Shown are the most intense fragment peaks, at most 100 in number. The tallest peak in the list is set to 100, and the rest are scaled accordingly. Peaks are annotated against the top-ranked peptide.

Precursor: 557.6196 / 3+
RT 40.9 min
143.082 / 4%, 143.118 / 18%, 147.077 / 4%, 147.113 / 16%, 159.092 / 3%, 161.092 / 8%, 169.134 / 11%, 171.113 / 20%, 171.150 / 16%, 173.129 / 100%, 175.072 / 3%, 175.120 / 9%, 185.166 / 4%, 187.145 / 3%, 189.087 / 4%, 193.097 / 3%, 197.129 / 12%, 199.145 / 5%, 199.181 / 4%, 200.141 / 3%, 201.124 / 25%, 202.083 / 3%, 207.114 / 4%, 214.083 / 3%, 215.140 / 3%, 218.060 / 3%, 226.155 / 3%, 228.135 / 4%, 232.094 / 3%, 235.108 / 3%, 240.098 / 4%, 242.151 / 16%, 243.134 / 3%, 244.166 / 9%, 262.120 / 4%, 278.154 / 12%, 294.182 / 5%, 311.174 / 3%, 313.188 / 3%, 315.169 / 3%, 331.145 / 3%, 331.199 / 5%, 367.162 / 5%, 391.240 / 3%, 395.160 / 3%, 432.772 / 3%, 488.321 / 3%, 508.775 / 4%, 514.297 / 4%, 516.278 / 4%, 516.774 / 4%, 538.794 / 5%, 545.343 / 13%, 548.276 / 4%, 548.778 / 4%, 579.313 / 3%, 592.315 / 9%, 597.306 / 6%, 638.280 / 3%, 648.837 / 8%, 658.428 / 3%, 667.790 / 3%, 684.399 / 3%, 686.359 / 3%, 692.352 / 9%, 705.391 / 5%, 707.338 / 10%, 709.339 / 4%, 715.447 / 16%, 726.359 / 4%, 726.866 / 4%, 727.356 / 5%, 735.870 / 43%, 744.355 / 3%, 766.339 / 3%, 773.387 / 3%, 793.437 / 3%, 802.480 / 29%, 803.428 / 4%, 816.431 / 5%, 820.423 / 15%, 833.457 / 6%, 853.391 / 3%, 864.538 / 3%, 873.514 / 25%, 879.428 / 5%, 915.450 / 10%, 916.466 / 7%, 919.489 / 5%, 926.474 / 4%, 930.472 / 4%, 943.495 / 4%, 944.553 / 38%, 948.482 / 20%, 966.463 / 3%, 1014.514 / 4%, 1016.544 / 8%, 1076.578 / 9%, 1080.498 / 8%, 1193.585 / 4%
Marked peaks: y1 at 147.113, a2 at 173.129, b2 at 201.124, SSG-H2O internal at 214.083, SSG internal at 232.094, QLA internal at 313.188, SSGY internal at 395.160, y9++ at 538.794, y5 at 592.315, y11++ at 648.837, y12++ at 692.352, y6 at 705.391, y13-H2O++ at 726.866, y13-NH3++ at 727.356, y13++ at 735.870, y7-NH3 at 816.431, y7 at 833.457, y8-H2O at 930.472, y8 at 948.482, b9 at 966.463, y9 at 1076.578
Best hit: TVSSGYKDQLANLM[Oxidation]K (0.99)
Elemental formula: C71H119N19O25S; Calculated mass: 1669.8345 Da; Error: +1.5 ppm; Precursor neutral mass: 1669.837 Da; Residues whose order the peaks leave open: T1-V2, G5-Y6, A11-M14

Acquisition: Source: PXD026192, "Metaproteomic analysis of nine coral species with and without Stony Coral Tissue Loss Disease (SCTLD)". Coral skeleton with tissue was lysed in 5% SDS by brushing and tip sonication, then reduced (DTT), alkylated (CAA) and trypsin-digested on micro S-traps; label-free bottom-up LC-MS/MS on an Orbitrap Fusion Lumos. The protease used was trypsin. Instrument of acquisition: Orbitrap Fusion Lumos.